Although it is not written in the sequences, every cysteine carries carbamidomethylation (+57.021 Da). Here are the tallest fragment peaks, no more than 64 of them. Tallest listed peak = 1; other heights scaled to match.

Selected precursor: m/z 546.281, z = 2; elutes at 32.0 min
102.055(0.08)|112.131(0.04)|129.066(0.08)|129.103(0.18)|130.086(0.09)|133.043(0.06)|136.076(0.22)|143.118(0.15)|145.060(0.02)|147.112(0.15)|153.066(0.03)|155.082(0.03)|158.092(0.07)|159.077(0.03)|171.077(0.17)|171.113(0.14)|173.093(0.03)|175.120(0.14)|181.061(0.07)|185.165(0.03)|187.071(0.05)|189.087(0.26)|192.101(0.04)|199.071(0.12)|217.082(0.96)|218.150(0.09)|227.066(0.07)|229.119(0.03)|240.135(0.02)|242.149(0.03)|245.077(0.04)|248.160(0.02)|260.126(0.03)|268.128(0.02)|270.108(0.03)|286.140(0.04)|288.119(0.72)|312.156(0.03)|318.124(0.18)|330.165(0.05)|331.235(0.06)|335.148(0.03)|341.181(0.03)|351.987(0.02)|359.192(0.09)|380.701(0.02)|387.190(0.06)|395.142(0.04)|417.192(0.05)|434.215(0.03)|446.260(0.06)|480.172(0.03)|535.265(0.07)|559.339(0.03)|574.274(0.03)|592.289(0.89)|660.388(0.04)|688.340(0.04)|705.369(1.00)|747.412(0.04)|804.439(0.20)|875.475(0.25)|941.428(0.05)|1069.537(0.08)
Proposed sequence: TDAVLGTVCR [0.99]
Mods: only the fixed ones
Calculated monoisotopic mass: 1090.5441 Da
Cleavages seen: 8 of 9
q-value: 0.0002
From protein: FAD:protein FMN transferase (TPE_2297, S6A4T9)
Location: 37-46
Precursor neutral mass: 1090.547 Da
Stretches of unproven order: T1-D2
Fragment assignments:
102.055(0.08) = none|112.131(0.04) = none|129.066(0.08) = none|129.103(0.18) = none|130.086(0.09) = none|133.043(0.06) = imm. C(cam)|136.076(0.22) = none|143.118(0.15) = int AV-CO|145.060(0.02) = none|147.112(0.15) = none|153.066(0.03) = none|155.082(0.03) = none|158.092(0.07) = y1-NH3|159.077(0.03) = int GT|171.077(0.17) = none|171.113(0.14) = int AV|173.093(0.03) = none|175.120(0.14) = y1|181.061(0.07) = none|185.165(0.03) = none|187.071(0.05) = int DA|189.087(0.26) = a2|192.101(0.04) = none|199.071(0.12) = b2-H2O|217.082(0.96) = b2|218.150(0.09) = none|227.066(0.07) = none|229.119(0.03) = none|240.135(0.02) = none|242.149(0.03) = none|245.077(0.04) = none|248.160(0.02) = none|260.126(0.03) = a3|268.128(0.02) = none|270.108(0.03) = b3-H2O|286.140(0.04) = int DAV|288.119(0.72) = b3|312.156(0.03) = none|318.124(0.18) = y2-NH3|330.165(0.05) = none|331.235(0.06) = none|335.148(0.03) = y2|341.181(0.03) = none|351.987(0.02) = none|359.192(0.09) = a4|380.701(0.02) = none|387.190(0.06) = b4|395.142(0.04) = none|417.192(0.05) = y3-NH3|434.215(0.03) = y3|446.260(0.06) = none|480.172(0.03) = none|535.265(0.07) = y4|559.339(0.03) = none|574.274(0.03) = y5-H2O|592.289(0.89) = y5|660.388(0.04) = none|688.340(0.04) = y6-NH3|705.369(1.00) = y6|747.412(0.04) = none|804.439(0.20) = y7|875.475(0.25) = y8|941.428(0.05) = none|1069.537(0.08) = none

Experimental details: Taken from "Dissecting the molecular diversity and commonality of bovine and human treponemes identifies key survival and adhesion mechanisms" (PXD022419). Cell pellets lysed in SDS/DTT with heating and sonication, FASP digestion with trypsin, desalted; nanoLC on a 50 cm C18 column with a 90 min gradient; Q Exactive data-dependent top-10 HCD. The sample: organism: Treponema pedis; material: cell pellet. The digestion used trypsin. The instrument was Q Exactive.